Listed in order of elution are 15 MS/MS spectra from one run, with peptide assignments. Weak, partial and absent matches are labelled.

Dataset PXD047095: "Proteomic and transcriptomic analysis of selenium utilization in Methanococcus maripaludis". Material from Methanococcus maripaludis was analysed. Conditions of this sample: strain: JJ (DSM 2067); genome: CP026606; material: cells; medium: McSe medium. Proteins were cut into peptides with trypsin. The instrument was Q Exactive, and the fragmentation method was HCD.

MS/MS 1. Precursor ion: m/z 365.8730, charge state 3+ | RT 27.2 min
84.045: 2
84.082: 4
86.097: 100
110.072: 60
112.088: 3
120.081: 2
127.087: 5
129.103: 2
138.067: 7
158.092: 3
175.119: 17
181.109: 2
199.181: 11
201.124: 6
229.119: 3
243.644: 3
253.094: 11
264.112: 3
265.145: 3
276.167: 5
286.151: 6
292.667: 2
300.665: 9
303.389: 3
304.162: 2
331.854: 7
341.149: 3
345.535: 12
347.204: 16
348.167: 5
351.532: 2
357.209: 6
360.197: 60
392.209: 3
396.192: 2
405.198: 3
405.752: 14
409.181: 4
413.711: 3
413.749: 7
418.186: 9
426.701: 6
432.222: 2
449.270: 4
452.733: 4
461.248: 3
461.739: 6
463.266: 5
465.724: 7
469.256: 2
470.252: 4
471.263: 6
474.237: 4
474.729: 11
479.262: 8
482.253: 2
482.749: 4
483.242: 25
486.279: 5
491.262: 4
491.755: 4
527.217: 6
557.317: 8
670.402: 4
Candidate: no peptide assigned
Observed mass: 1094.597 Da

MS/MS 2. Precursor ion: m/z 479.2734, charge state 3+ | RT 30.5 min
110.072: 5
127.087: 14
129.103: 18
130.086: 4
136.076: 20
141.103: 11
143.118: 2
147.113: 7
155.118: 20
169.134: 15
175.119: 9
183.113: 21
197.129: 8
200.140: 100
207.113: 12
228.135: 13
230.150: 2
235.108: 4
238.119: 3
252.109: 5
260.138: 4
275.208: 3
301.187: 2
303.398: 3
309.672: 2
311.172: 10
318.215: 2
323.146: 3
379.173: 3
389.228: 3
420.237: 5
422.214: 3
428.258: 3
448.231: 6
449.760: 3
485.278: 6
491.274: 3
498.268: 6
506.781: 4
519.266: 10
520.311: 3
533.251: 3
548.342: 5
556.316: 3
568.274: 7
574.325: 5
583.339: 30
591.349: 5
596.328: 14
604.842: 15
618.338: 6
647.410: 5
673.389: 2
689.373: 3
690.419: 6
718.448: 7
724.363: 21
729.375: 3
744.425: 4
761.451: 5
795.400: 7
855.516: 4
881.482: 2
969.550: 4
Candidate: NIPVNHAVATTK[Carbamyl]K
Assignment confidence: fairly high, 85%
Precursor error: +2.8 ppm; Observed mass: 1434.798 Da
Matched peaks:
a2: 200.140
y1-18: 129.103
y11(2+): 604.842
y11-17(2+): 596.328
b2: 228.135
internal PVN: 311.172
internal PVNHA: 519.266
y1: 147.113
internal PVNH: 448.231
internal PVNHAV: 618.338
y6: 690.419
y9-17(2+): 498.268
y5: 591.349
y7: 761.451
y5-17: 574.325
imm. H: 110.072
y9(2+): 506.781
y1-17: 130.086
y7-17: 744.425
internal NHA: 323.146
y10(2+): 556.316
internal VNHA: 422.214
y8(2+): 449.760
y4: 520.311
b7-17: 729.375
y2-17: 301.187
y6-17: 673.389
y2: 318.215
y8-17: 881.482

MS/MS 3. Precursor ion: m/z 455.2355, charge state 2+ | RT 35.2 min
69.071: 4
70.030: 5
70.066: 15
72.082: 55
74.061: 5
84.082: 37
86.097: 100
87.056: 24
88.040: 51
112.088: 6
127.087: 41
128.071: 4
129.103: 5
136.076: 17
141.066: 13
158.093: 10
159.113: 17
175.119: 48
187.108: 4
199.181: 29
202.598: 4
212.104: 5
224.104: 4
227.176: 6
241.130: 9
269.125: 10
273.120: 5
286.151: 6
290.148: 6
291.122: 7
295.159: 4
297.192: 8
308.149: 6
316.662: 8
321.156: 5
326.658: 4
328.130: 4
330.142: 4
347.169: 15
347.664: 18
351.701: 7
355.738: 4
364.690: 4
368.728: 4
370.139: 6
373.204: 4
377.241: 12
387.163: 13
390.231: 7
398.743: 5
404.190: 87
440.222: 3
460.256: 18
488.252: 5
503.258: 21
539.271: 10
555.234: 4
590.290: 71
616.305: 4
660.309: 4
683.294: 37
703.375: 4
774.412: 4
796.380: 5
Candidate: ILGAGC[Carbamidomethyl]YR
Assignment confidence: low, 60%
Observed mass: 908.456 Da
Matched peaks:
imm. L/I: 86.097
y1: 175.119
y6: 683.294
a2: 199.181
imm. Y: 136.076
y1-17: 158.093
b2: 227.176
imm. R-17: 112.088
y2-17: 321.156
y7: 796.380
y4: 555.234

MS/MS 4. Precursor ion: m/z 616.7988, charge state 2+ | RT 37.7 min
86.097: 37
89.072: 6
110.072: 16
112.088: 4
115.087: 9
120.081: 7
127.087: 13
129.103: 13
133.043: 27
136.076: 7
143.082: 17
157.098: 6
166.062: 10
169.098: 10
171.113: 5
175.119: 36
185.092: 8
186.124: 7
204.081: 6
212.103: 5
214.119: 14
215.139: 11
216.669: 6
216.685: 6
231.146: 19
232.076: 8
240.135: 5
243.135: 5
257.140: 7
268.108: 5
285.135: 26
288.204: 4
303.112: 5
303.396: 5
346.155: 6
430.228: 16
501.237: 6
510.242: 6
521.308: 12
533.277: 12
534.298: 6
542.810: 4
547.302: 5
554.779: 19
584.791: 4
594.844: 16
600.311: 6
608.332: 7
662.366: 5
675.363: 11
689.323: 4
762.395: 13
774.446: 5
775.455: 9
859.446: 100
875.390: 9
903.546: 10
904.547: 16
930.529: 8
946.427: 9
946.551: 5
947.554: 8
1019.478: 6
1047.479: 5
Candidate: AAAC[Carbamidomethyl]PSGAMQLR
Assignment confidence: high, 99%
Precursor error: +2.3 ppm; Protein match: H(2)/formate:CoB-CoM heterodisulfide,ferredoxin reductase subunit A (hdrA, Q6LWL2); Location: 624-635; Organism: Methanococcus maripaludis; Observed mass: 1231.583 Da
Matched peaks:
y8: 859.446
imm. L/I: 86.097
y1: 175.119
imm. C(cam): 133.043
b2: 143.082
y8(2+): 430.228
b3: 214.119
y7: 762.395
y6: 675.363
a2: 115.087
a3: 186.124
y9(2+): 510.242
y9: 1019.478
y9-18(2+): 501.237
y4: 547.302
internal AAC[Carbamidomethyl]: 303.112
imm. R-17: 112.088
y2: 288.204

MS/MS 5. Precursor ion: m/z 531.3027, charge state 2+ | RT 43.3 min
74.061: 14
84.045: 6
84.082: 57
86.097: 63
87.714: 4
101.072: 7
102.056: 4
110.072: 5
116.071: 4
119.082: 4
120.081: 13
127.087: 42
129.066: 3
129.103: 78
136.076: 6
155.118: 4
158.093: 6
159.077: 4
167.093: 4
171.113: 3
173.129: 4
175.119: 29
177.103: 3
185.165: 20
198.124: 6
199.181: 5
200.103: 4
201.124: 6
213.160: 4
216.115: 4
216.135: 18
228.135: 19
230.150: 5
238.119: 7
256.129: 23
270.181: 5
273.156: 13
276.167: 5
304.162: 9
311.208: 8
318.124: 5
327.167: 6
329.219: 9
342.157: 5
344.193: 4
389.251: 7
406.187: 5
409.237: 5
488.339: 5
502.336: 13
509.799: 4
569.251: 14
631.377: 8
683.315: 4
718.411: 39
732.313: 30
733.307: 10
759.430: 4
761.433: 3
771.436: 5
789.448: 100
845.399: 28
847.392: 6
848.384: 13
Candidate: TK[Carbamyl]ASELLTR
Assignment confidence: fairly high, 90%
Precursor error: +3.0 ppm; Observed mass: 1060.591 Da
Matched peaks:
y7: 789.448
imm. L/I: 86.097
y6: 718.411
y1: 175.119
b2-17: 256.129
a1: 74.061
y4: 502.336
b2: 273.156
y5: 631.377
y3: 389.251
imm. E-18: 84.045
b3-17: 327.167
y1-17: 158.093
y7-18: 771.436
y2: 276.167
b4(2+): 216.115
b3: 344.193
imm. E: 102.056

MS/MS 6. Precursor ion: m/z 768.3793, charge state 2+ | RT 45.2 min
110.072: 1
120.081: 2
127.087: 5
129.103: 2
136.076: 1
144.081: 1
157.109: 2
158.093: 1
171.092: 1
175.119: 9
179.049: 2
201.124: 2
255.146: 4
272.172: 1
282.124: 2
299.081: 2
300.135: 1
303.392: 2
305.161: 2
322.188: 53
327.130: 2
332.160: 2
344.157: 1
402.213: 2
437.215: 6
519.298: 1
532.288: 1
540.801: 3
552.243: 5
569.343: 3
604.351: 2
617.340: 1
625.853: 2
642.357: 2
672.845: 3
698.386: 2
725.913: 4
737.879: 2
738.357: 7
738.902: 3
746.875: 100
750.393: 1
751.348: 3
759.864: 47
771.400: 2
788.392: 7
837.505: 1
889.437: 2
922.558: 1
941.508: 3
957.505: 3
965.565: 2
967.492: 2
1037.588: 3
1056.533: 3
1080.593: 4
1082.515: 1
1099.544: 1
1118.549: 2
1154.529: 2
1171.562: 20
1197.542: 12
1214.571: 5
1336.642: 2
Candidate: RLAVEEK[Carbamyl]DDDFR
Assignment confidence: fairly high, 90%
Precursor error: +4.2 ppm; Observed mass: 1534.744 Da
Matched peaks:
y2: 322.188
parent-17(2+): 759.864
b10-17: 1197.542
y1: 175.119
y3: 437.215
y4: 552.243
b10: 1214.571
b5: 569.343
b6: 698.386
y2-17: 305.161
y1-18: 157.109
b8-17: 967.492
imm. F: 120.081
y1-17: 158.093
b9-17: 1082.515
b9: 1099.544

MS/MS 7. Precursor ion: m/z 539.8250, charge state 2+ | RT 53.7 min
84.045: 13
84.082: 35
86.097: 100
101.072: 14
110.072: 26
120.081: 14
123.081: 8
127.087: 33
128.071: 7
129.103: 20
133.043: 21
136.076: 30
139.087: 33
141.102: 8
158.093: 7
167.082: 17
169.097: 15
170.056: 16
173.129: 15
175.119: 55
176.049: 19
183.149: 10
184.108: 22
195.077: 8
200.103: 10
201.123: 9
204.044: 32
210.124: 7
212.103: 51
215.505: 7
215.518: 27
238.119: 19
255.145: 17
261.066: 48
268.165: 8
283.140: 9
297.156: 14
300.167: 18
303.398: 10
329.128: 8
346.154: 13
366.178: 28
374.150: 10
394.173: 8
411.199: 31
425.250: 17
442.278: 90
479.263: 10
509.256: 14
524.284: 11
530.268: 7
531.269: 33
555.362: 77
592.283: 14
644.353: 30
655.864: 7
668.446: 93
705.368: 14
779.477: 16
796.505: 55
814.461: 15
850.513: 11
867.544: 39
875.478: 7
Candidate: [Carbamidomethyl]-GPAQIIPAVR
Assignment confidence: low, 55%
Observed mass: 1077.635 Da
Matched peaks:
imm. L/I: 86.097
y6: 668.446
y4: 442.278
y5: 555.362
y1: 175.119
y7: 796.505
b2: 212.103
y8: 867.544
b4: 411.199
a2: 184.108
a3: 255.145
y4-17: 425.250
y7-17: 779.477
internal PA: 169.097
imm. Q: 101.072
internal PAQ: 297.156
imm. Q-17: 84.045
y8-17: 850.513
b5: 524.284
internal AQ: 200.103
b3: 283.140
b4-17: 394.173
internal PAV: 268.165
internal PA-28: 141.102
y1-17: 158.093

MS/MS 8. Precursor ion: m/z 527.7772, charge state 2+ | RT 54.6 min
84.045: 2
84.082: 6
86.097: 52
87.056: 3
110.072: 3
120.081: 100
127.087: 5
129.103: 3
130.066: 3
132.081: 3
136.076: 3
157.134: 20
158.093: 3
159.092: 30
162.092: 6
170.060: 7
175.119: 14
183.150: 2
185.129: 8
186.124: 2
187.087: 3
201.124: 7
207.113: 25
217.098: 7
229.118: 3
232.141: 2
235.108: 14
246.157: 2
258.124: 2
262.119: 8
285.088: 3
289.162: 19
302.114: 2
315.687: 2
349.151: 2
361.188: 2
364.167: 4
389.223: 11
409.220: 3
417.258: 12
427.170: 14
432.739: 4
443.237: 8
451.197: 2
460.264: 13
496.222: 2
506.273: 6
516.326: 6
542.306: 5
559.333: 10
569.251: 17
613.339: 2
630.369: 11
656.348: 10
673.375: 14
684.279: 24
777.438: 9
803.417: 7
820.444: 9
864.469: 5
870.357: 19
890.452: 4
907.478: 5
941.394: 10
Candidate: FSFNVK[Carbamyl]GGR
Assignment confidence: fairly high, 90%
Precursor error: +4.0 ppm; Protein match: UvrABC system protein A (uvrA, A0A2L1C8I6); Location: 742-750; Organism: Methanococcus maripaludis; Observed mass: 1053.540 Da
Matched peaks:
imm. F: 120.081
a2: 207.113
y3: 289.162
b2: 235.108
y1: 175.119
y6: 673.375
y4: 460.264
y6-17: 656.348
y5: 559.333
y7: 820.444
internal FN: 262.119
y4-17: 443.237
b2-18: 217.098
y7-17: 803.417
y8: 907.478
y5-17: 542.306
y8-17: 890.452
b3-18: 364.167
imm. N: 87.056
y1-17: 158.093
internal SFN: 349.151
internal FNV: 361.188
y2: 232.141
b4: 496.222

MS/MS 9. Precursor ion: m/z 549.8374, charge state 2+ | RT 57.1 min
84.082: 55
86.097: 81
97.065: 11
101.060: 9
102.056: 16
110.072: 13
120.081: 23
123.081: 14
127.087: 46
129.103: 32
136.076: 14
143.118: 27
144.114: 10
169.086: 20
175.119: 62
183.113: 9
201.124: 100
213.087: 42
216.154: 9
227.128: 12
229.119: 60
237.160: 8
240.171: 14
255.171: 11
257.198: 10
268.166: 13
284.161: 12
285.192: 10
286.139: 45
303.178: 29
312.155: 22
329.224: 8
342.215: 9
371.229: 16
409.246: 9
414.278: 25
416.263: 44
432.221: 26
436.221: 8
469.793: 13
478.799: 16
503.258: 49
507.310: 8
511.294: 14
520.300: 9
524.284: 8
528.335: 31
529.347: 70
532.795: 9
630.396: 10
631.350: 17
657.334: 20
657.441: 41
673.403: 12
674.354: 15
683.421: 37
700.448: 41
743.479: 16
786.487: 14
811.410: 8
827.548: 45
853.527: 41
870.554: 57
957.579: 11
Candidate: VEGIK[Carbamyl]LIQR
Assignment confidence: medium, 80%
Other candidates: [Carbamyl]-VEGIKLIQR [very low, 5%]
Localization is not certain.
Observed mass: 1097.660 Da
Matched peaks under the best match:
a2: 201.124
imm. L/I: 86.097
y4: 529.347
y1: 175.119
b2: 229.119
y7: 870.554
b3: 286.139
y3: 416.263
y5: 700.448
y7-17: 853.527
y2: 303.178
imm. E: 102.056
internal IK[Carbamyl]: 285.192
internal IK[Carbamyl]-28: 257.198
y5-17(2+): 342.215

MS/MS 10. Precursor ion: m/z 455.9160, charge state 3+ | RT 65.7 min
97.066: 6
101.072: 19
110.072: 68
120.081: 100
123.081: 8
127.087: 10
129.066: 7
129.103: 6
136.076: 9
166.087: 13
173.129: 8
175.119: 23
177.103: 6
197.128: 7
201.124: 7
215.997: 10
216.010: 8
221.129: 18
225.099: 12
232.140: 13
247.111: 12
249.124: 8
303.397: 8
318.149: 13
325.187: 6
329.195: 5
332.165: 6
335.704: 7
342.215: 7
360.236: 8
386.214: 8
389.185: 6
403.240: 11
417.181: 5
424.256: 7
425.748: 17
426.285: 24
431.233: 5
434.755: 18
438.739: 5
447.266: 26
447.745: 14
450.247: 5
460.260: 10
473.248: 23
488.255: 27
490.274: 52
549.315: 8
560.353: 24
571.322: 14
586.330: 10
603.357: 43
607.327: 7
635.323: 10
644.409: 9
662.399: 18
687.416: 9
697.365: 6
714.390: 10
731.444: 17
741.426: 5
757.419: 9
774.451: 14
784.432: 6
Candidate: VM[Oxidation]ALGFQLSK[Carbamyl]GR
Assignment confidence: fairly high, 90%
Precursor error: +2.0 ppm; Protein match: Fructose-1,6-bisphosphate aldolase/phosphatase (fbp, A0A2L1C9W3); Location: 292-303; Organism: Methanococcus maripaludis; Observed mass: 1364.726 Da
Matched peaks:
imm. F: 120.081
y4: 490.274
y5: 603.357
b5: 488.255
y4-17: 473.248
y1: 175.119
imm. Q: 101.072
b6-64: 571.322
y2: 232.140
b3: 318.149
b2: 247.111
y3: 403.240
b6: 635.323
y5-17: 586.330
y6-17: 714.390
a5: 460.260
y3-17: 386.214
a6: 607.327
b5-64: 424.256
internal M[Oxidation]ALG: 389.185
internal M[Oxidation]AL: 332.165
b4: 431.233

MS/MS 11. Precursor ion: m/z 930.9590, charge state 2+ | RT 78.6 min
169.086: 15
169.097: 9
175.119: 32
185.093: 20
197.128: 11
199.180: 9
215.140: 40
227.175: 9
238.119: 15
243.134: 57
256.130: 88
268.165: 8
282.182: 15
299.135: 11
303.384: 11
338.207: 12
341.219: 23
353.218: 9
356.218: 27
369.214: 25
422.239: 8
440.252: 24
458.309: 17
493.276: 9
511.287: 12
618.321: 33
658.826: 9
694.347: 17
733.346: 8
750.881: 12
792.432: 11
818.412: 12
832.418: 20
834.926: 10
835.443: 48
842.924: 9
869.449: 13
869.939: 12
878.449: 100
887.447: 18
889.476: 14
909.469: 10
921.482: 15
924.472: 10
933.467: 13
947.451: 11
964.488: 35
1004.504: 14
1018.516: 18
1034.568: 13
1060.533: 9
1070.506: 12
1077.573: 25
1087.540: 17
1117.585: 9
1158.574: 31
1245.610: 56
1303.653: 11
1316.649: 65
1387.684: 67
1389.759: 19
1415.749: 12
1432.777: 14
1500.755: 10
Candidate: no confident match
Observed mass: 1859.903 Da

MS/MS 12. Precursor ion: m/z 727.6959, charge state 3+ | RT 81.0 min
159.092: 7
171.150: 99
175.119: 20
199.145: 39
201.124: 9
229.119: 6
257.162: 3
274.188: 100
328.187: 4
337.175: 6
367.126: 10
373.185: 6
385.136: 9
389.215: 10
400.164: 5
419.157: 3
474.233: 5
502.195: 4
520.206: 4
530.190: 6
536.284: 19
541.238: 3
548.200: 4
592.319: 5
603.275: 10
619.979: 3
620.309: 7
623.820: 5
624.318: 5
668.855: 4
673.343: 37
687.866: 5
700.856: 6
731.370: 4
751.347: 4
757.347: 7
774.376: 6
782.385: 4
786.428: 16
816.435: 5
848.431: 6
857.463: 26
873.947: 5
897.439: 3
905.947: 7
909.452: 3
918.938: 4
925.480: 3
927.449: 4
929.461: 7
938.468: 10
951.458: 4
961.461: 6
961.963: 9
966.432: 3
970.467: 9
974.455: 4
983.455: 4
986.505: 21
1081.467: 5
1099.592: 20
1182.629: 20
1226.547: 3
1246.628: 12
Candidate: no confident match
Observed mass: 2180.066 Da

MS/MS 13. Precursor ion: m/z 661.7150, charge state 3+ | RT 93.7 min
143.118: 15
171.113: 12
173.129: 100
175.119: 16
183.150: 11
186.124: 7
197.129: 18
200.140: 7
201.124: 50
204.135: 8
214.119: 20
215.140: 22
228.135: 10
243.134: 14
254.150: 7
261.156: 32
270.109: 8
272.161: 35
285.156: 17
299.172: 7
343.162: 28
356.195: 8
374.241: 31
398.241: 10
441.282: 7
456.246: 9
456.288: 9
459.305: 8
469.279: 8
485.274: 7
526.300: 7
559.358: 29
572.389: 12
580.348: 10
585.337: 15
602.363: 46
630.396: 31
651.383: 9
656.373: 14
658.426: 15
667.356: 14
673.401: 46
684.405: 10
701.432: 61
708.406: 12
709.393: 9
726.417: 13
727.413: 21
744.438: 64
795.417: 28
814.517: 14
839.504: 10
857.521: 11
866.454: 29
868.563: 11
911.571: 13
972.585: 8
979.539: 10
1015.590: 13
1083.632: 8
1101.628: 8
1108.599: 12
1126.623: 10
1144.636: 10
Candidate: TVAVNLAGIEGTLAAGK[Carbamyl]IGGK
Assignment confidence: fairly high, 90%
Precursor error: +3.6 ppm; Observed mass: 1982.123 Da
Matched peaks:
a2: 173.129
y8: 744.438
b2: 201.124
y7: 673.401
y6: 602.363
b3: 272.161
y3: 261.156
y4: 374.241
internal TL: 215.140
y8-17: 727.413
internal VN: 214.119
internal TL-18: 197.129
internal AVN: 285.156
y6-17: 585.337
internal VA-28: 143.118
internal IE: 243.134
y7-17: 656.373
y11: 1015.590
b8: 726.417
b8-18: 708.406
internal VA: 171.113
b12-18: 1108.599
y9: 857.521
internal NL: 228.135
b9: 839.504
internal AVNL: 398.241
b12: 1126.623
b6-18: 580.348
y12: 1144.636
b8-17: 709.393
b7-18: 651.383
y2: 204.135
internal NLAG: 356.195
internal NLA: 299.172
b3-18: 254.150
y2-18: 186.124
b5: 485.274
internal NL-28: 200.140

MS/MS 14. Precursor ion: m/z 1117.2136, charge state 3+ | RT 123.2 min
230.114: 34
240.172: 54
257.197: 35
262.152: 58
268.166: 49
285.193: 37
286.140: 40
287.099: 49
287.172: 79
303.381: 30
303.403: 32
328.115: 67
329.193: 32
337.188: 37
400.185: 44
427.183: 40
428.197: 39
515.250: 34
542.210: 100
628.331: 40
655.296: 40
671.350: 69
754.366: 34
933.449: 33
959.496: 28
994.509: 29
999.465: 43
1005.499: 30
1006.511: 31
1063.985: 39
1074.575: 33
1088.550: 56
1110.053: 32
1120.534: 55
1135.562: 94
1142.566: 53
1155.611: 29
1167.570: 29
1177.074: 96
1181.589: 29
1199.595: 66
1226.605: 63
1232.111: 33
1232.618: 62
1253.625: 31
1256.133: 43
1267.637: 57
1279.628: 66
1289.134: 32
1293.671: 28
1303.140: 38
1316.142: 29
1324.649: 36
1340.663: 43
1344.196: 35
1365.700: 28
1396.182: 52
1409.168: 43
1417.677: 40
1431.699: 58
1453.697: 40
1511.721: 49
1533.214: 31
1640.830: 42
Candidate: EIPDDVDIVLLEGSVC[Carbamidomethyl]LSDHHAMEVALESR as its M+1 isotope
Assignment confidence: fairly high, 90%
Observed mass: 3348.619 Da (M+1 peak)
Matched peaks:
y21(2+): 1177.074
y11: 1279.628
y22(2+): 1226.605
y2: 262.152
y20(2+): 1120.534
y10: 1142.566
y24(2+): 1340.663
y18(2+): 999.465
y19(2+): 1063.985
y9 isotope: 1006.511
y9: 1005.499

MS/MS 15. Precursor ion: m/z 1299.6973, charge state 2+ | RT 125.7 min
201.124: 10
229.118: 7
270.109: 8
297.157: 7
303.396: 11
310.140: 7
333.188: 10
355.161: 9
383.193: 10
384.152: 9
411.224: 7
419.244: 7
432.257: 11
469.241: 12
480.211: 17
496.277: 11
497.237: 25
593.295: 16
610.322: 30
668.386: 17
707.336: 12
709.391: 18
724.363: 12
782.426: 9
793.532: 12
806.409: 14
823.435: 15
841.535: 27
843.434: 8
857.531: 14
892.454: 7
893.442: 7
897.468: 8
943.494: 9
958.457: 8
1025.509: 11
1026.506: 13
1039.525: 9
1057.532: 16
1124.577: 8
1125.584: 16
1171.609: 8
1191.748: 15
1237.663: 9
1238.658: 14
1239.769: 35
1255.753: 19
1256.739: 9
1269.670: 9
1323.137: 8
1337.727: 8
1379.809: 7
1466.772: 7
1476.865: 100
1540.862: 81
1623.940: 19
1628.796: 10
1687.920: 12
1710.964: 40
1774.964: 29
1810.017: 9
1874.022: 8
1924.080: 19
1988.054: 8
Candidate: NPDGLLNVSFPGM[Oxidation]PSTIPLVILMR as its M+1 isotope
Assignment confidence: fairly high, 85%
Observed mass: 2597.380 Da (M+1 peak)
Matched peaks:
y14-64: 1476.865
y14: 1540.862
y16-64: 1710.964
b6: 610.322
y16: 1774.964
y7: 841.535
b5: 497.237
y15-64: 1623.940
y18-64: 1924.080
b5-17: 480.211
b10: 1057.532
b6-17: 593.295
b8: 823.435
b8-17: 806.409
a5: 469.241
y15: 1687.920
b7: 724.363
b7-17: 707.336
internal PDGLL: 496.277
internal PDGL: 383.193
b10-18: 1039.525
b4: 384.152
y17: 1874.022
internal PDG: 270.109
b9-17: 893.442
y13-64: 1379.809
y3: 419.244
b9-18: 892.454